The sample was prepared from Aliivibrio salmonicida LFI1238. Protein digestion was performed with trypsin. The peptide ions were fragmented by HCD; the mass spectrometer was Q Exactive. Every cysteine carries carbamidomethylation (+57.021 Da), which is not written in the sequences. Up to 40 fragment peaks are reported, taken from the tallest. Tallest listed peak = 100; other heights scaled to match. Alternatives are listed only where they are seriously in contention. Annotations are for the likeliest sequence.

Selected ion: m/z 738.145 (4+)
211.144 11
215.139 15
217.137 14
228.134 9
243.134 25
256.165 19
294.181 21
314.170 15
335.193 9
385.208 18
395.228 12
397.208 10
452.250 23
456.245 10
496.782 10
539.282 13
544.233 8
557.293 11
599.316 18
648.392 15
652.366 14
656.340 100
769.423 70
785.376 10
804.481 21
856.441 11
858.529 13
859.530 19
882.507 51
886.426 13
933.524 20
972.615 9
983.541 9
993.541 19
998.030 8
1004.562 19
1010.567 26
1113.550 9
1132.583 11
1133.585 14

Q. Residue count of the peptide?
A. It contains 29 residues.

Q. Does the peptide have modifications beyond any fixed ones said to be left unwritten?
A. No.

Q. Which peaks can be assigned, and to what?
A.
internal-TL	215.139
internal-QV	228.134
internal-LE	243.134
b3	256.165
y2	294.181
internal-ALE	314.170
b4	385.208
y3	395.228
y4	452.250
b5	456.245
y9-H2O++	496.782
b6-H2O	539.282
b6	557.293
y5	599.316
b7-H2O	652.366
y6	656.340
y7	769.423
b9	856.441
y8	882.507
y9-NH3	993.541
y19++	998.030
y9	1010.567

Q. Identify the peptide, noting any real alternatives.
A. AALEATLEGVTGALKDGDQVQLIGFGTFK
Assignment confidence: 99%
Probably mixed in: TSEWQAFDM(+15.99)VAEGVSLLSTK, 3+, precursor 739.03. Ions: y3 335.193, y6 648.392, y8 804.481, y9 933.524, y10 1004.562